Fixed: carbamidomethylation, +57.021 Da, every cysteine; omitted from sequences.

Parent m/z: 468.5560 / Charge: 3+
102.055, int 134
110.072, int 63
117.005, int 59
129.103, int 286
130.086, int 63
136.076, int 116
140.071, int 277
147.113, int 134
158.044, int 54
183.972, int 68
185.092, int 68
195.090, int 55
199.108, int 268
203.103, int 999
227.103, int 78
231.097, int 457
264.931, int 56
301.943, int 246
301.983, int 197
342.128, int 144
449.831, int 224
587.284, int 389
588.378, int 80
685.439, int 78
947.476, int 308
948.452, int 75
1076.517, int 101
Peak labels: 147.11 y1 +K; 588.38 y5; 947.48 y8 +DDE; 1076.52 y9 +E; 587.28 y10²⁺ +P; 231.10 b2 +TE; 129.10 y1-H2O; 130.09 y1-NH3; 203.10 a2; 199.11 EP-CO internal; 227.10 EP internal; 102.06 imm E
Match: TEPEDDEAEKLK (prob. 90%)
PTMs: none
Molecular formula: C58H94N14O26
Theoretical neutral mass: 1402.6464 Da

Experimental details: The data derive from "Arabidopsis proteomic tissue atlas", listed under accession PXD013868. The sample under study is from Arabidopsis thaliana. Conditions of this sample: strain: Columbia-0; genotype: wild type. The peptides result from digestion with trypsin. These are HCD spectra acquired on Q Exactive HF.